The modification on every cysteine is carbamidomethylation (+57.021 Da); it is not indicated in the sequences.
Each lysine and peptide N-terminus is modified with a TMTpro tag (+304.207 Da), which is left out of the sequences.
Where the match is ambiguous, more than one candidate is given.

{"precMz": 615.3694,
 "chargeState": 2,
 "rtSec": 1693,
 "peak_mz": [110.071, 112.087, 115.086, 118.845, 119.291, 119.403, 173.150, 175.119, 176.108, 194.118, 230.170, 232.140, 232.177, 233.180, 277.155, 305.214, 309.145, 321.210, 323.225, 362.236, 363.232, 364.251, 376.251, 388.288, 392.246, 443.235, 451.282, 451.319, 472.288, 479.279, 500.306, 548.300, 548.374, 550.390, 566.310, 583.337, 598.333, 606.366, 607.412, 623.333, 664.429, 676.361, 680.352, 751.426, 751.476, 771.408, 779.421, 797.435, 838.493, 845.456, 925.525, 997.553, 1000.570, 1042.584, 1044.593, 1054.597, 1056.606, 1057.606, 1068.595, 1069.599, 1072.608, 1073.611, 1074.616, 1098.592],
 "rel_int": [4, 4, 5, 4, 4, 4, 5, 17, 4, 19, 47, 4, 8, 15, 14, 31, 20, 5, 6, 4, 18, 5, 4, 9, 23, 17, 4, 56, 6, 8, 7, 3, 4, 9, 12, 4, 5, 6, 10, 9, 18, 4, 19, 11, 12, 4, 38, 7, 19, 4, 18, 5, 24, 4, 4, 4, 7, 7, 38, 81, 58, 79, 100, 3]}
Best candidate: SSSGGVK (high)
Calculated monoisotopic mass: 1228.7272 Da; Precursor error: -2.4 ppm; Backbone bonds with an ion: 6 of 6; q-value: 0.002; Protein match: Keratin, type II cytoskeletal 1 (KRT1, P04264); Protein positions: 618-624; Order not fixed by the main ion series: none
Peak identities: {"305.214": "tag ion", "364.251": "a1", "392.246": "b1", "451.282": "a2", "451.319": "y1", "479.279": "b2", "548.300": "b3-H2O", "550.390": "y2", "566.310": "b3", "606.366": "prec-H2O++", "607.412": "y3", "623.333": "b4", "664.429": "y4", "680.352": "b5", "751.426": "a6", "779.421": "b6", "838.493": "y6"}

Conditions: Taxon: Homo sapiens. Digestion was done with trypsin. Measured on Orbitrap Exploris 480 (HCD).